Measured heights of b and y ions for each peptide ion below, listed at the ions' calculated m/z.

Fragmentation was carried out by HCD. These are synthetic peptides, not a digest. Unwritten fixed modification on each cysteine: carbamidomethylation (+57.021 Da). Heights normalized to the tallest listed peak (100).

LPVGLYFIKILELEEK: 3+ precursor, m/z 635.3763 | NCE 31
(1424.804 5) (y11)
(1261.740 9) (y10)
(1114.672 15) (y9)
(1031.629 2) (b9)
(1001.588 30) (y8)
(903.534 2) (b8)
(896.019 39) (y15++)
(873.493 38) (y7)
(847.492 69) (y14++)
(797.958 100) (y13++)
(790.450 17) (b7)
(769.447 4) (y12++)
(760.409 32) (y6)
(712.905 18) (y11++)
(647.325 18) (y5)
(643.381 3) (b6)
(631.374 7) (y10++)
(518.282 15) (y4)
(516.318 2) (b9++)
(501.298 8) (y8++)
(405.198 2) (y3)
(367.234 12) (b4)
(310.213 3) (b3)
(276.155 21) (y2)
(211.144 21) (b2)
(147.113 11) (y1)

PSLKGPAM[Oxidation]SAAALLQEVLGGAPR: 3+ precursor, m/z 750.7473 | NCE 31
(1324.729 8) (b14)
(1294.748 6) (y13)
(1223.711 7) (y12)
(1211.645 13) (b13)
(1152.674 12) (y11)
(1098.561 18) (b12)
(1077.091 4) (y22++)
(1039.589 46) (y10)
(1027.524 12) (b11)
(977.033 2) (y20++)
(956.487 5) (b10)
(926.505 80) (y9)
(897.495 3) (b18++)
(885.450 4) (b9)
(840.953 7) (b17++)
(800.430 5) (y16++)
(798.447 72) (y8)
(791.419 27) (b16++)
(726.898 14) (b15++)
(669.404 51) (y7)
(662.868 11) (b14++)
(651.382 5) (b7)
(606.326 33) (b13++)
(570.336 70) (y6)
(549.784 60) (b12++)
(520.298 4) (y10++)
(514.266 47) (b11++)
(483.293 4) (b5)
(478.747 17) (b10++)
(463.756 4) (y9++)
(457.252 100) (y5)
(443.229 5) (b9++)
(426.271 10) (b4)
(400.230 26) (y4)
(399.713 2) (b8++)
(343.209 9) (y3)
(298.176 7) (b3)
(285.672 2) (y6++)
(272.172 29) (y2)
(242.150 10) (b5++)
(185.092 8) (b2)
(175.119 5) (y1)

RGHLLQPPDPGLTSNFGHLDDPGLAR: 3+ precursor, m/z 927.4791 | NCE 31
(1787.919 1) (b17)
(1766.882 1) (y17)
(1583.829 2) (b15)
(1499.724 2) (y14)
(1398.676 3) (y13)
(1382.754 1) (b13)
(1312.664 2) (y25++)
(1311.644 2) (y12)
(1281.706 3) (b12)
(1211.599 1) (b23++)
(1197.601 3) (y11)
(1168.622 2) (b11)
(1134.561 13) (b21++)
(1077.048 1) (b20++)
(1050.533 9) (y10)
(1038.511 8) (y20++)
(1019.534 2) (b19++)
(1014.548 43) (b9)
(993.511 5) (y9)
(962.992 3) (b18++)
(941.458 1) (y18++)
(894.463 2) (b17++)
(883.945 16) (y17++)
(865.952 2) (b16++)
(856.452 8) (y8)
(802.468 2) (b7)
(792.418 2) (b15++)
(750.365 4) (y14++)
(743.368 7) (y7)
(705.415 40) (b6)
(699.842 2) (y13++)
(691.881 2) (b13++)
(656.326 2) (y12++)
(641.357 2) (b12++)
(628.341 7) (y6)
(599.304 2) (y11++)
(584.815 5) (b11++)
(577.357 6) (b5)
(525.770 3) (y10++)
(513.314 100) (y5)
(507.778 3) (b9++)
(497.259 6) (y9++)
(464.273 2) (b4)
(416.262 1) (y4)
(401.738 1) (b7++)
(353.211 3) (b6++)
(351.189 2) (b3)
(246.156 2) (y2)
(214.130 1) (b2)
(175.119 6) (y1)

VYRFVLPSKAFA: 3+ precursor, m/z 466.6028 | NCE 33
(778.461 20) (b6)
(733.424 4) (y7)
(665.377 100) (b5)
(649.866 3) (y11++)
(620.340 73) (y6)
(581.343 1) (b10++)
(568.335 1) (y10++)
(566.309 40) (b4)
(523.287 20) (y5)
(436.255 14) (y4)
(419.240 17) (b3)
(367.216 6) (y7++)
(333.192 3) (b5++)
(310.674 49) (y6++)
(308.160 1) (y3)
(283.658 4) (b4++)
(263.139 2) (b2)
(237.123 6) (y2)
(210.124 1) (b3++)

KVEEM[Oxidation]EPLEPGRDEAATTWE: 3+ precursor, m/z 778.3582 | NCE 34
(1232.554 16) (y11)
(1101.513 29) (b9)
(1000.467 32) (b18++)
(972.471 15) (b8)
(949.944 18) (b17++)
(899.420 61) (b16++)
(863.901 33) (b15++)
(859.387 8) (b7)
(828.383 12) (b14++)
(762.334 61) (b6)
(706.348 7) (b12++)
(681.302 9) (y12++)
(633.291 14) (b5)
(536.235 6) (y4)
(486.256 12) (b4)
(435.187 9) (y3)
(430.197 12) (b7++)
(357.213 17) (b3)
(334.140 100) (y2)
(228.171 12) (b2)
(148.060 91) (y1)

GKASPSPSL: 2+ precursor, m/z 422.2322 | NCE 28
(712.362 48) (b8)
(658.341 2) (y7)
(625.330 5) (b7)
(587.304 4) (y6)
(528.278 100) (b6)
(500.271 23) (y5)
(441.246 9) (b5)
(403.219 9) (y4)
(356.685 7) (b8++)
(344.193 27) (b4)
(316.187 91) (y3)
(313.169 11) (b7++)
(264.642 3) (b6++)
(257.161 7) (b3)
(221.126 1) (b5++)
(219.134 22) (y2)
(186.124 20) (b2)
(132.102 48) (y1)

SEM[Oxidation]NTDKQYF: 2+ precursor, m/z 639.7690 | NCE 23
(1113.452 42) (b9)
(1062.456 15) (y8)
(950.388 100) (b8)
(915.421 19) (y7)
(822.330 18) (b7)
(801.378 9) (y6)
(700.330 13) (y5)
(694.235 10) (b6)
(596.253 2) (y9++)
(585.303 7) (y4)
(579.208 10) (b5)
(557.229 64) (b9++)
(531.732 31) (y8++)
(478.160 7) (b4)
(475.698 32) (b8++)
(457.208 5) (y3)
(411.669 1) (b7++)
(364.117 9) (b3)
(329.150 63) (y2)
(217.082 14) (b2)
(166.086 47) (y1)

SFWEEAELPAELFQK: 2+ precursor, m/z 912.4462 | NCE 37
(1403.705 4) (y12)
(1274.663 7) (y11)
(1145.620 11) (y10)
(1074.583 8) (y9)
(992.436 1) (b8)
(945.540 23) (y8)
(879.352 4) (b7)
(832.456 100) (y7)
(750.309 6) (b6)
(735.404 7) (y6)
(679.272 6) (b5)
(664.366 17) (y5)
(550.230 17) (b4)
(535.324 40) (y4)
(422.240 59) (y3)
(421.187 24) (b3)
(416.732 1) (y7++)
(275.171 24) (y2)
(235.108 23) (b2)
(147.113 10) (y1)